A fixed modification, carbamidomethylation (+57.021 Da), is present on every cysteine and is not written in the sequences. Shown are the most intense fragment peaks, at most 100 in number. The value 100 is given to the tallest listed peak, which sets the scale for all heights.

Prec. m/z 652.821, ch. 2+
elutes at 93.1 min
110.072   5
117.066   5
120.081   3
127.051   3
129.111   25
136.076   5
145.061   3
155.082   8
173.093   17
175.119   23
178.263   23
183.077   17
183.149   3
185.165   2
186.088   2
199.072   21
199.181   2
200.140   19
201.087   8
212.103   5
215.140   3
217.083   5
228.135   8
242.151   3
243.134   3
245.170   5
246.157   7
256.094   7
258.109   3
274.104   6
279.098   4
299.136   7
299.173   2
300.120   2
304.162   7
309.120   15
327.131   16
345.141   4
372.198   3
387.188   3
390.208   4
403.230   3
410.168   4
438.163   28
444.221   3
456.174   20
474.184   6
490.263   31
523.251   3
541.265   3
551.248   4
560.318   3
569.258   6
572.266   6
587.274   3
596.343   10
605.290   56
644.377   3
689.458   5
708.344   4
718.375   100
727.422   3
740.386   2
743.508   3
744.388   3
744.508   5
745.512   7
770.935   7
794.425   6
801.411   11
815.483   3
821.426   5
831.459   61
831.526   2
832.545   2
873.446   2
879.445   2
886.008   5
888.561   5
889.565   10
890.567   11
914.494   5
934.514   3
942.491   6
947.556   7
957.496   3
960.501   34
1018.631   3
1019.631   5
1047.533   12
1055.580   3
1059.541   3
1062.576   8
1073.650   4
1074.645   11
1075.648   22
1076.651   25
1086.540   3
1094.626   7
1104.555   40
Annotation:
y1	175.119
y2	304.162
y3	403.230
y4	490.263
y5	605.290
y6	718.375
y7	831.459
y8	960.501
y9	1047.533
y10	1104.555
b2	201.087
b3	258.109
b4	345.141
b5	474.184
b6	587.274
y8-H2O	942.491
y10-H2O	1086.540
b2-H2O	183.077
b4-H2O	327.131
b5-H2O	456.174
b6-H2O	569.258
a2	173.093
int(GS-CO)	117.066
int(GS-H2O)	127.051
int(GS)	145.061
int(SE-H2O)	199.072
int(EI-CO)	215.140
int(SE)	217.083
int(EI)	243.134
int(GSE-H2O)	256.094
int(GSE)	274.104
int(GSEI)	387.188
Putative IDs: {"EAGSEIIDSVER": "99%"}
PTMs: none
Chemical formula: C53H89N15O23
Bonds covered: 10 of 11
Protein match: Hypothetical conserved protein (RHE_CH03313, Q2K509)
Species: Rhizobium etli
Neutral mass: 1303.627 Da

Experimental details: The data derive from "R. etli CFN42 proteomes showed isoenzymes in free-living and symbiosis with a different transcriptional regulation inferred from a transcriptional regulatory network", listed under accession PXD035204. This sample is of Rhizobium etli CFN 42 origin. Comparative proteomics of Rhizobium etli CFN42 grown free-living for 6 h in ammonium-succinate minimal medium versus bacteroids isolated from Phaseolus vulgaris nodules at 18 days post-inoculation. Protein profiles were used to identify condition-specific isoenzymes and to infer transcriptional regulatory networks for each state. Recorded for this sample: strain: CFN42; material: free-living cells; setting: free-living culture; time: 6 h growth; medium: minimal medium with ammonium chloride and succinate. The proteins were cleaved with trypsin. The instrument was LTQ, and the fragmentation method was HCD.